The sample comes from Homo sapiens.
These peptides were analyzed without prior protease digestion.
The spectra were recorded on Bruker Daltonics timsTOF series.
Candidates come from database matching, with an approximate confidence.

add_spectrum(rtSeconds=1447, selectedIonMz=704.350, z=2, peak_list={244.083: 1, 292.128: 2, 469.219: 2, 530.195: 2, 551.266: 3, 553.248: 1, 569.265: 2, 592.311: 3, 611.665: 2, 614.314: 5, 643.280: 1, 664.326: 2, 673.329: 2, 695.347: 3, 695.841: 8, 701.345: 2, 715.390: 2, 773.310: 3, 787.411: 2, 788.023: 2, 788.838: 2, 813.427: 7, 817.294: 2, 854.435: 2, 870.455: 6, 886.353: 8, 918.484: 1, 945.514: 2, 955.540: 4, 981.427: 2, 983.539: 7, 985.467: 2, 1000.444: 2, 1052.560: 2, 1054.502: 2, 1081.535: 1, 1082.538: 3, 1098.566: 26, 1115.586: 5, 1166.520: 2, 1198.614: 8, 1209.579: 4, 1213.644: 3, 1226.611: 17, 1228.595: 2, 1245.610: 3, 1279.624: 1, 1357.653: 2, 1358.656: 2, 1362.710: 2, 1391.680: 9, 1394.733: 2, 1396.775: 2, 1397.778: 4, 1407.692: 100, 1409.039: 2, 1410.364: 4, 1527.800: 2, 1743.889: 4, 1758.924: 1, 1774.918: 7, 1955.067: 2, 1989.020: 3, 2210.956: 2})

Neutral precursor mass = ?
It comes to 1406.685 Da, via (m/z − 1.00728) × 2.

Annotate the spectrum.
1166.520 y9, 813.427 b6, 870.455 b7 +G, 983.539 b8 +L, 1098.566 b9 +D, 292.128 y2-H2O, 1081.535 b9-NH3, 955.540 a8, 695.347 p-H2O(2+), 695.841 p-NH3(2+), 1407.692 p

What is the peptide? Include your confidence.
  KIRWNDGLDQY (99%)

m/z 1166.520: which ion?
The ion y9 gives the peak at m/z 1166.520; it corresponds to the last 9 residues (RWNDGLDQY), charge 1+.

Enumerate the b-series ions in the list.
b6, b7, b8 and b9.

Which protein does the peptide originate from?
Bifunctional 3'-phosphoadenosine 5'-phosphosulfate synthase 2 (PAPSS2, O95340), residues 376 to 386.

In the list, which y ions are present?
y9.